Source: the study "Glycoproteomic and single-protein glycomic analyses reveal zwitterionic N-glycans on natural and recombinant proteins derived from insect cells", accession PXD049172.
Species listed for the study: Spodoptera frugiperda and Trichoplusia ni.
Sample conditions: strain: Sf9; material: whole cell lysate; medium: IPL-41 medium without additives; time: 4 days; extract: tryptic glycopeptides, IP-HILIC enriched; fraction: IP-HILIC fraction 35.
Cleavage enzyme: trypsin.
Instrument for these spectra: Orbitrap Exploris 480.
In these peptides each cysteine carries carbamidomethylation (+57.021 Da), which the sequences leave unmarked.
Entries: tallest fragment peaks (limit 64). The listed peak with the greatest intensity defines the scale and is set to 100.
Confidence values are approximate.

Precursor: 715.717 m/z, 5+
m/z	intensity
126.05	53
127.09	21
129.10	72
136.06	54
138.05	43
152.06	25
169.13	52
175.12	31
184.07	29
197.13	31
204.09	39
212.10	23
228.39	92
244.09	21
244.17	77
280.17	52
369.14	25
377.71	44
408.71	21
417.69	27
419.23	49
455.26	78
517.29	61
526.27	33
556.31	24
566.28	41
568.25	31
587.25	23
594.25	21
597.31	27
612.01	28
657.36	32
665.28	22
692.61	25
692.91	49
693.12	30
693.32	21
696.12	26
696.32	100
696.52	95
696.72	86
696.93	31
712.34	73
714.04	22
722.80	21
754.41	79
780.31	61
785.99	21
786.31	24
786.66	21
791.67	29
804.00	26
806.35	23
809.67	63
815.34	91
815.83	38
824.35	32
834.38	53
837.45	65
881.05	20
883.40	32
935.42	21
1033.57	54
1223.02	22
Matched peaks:
m/z 244.17: y2
m/z 455.26: y4
m/z 556.31: y5
m/z 657.36: y6
m/z 754.41: y7
m/z 377.71: y7++
m/z 935.42: y8
m/z 566.28: y10++
m/z 526.27: b6
m/z 597.31: b7
m/z 712.34: b8
m/z 883.40: b10
m/z 568.25: b12++
m/z 665.28: b14++
m/z 722.80: b15++
m/z 780.31: b16++
m/z 815.83: b17++
m/z 791.67: b23+++
m/z 815.34: b24+++
m/z 129.10: y1-H2O
m/z 837.45: y8-H3PO4
m/z 419.23: y8-H3PO4++
m/z 1033.57: y10-H3PO4
m/z 517.29: y10-H3PO4++
m/z 696.12: parent-H3PO4^5
m/z 169.13: internal PV-CO
m/z 197.13: internal PV
m/z 212.10: internal PN
m/z 244.09: internal EN
m/z 696.32: parent-H3PO4^5 iso1
m/z 696.52: parent-H3PO4^5 iso2
m/z 696.72: parent-H3PO4^5 iso3
Putative peptide: RSGPGAAN[+0.9840]GNHDGHDDAKNQENEAPVT[+79.9663]PTTPNPK
Estimated confidence: strong
Competing matches: -
Theoretical neutral mass: 3573.5506 Da; Matched intensity: 60%; Bond coverage: 17 of 33; Measured neutral mass: 3573.549 Da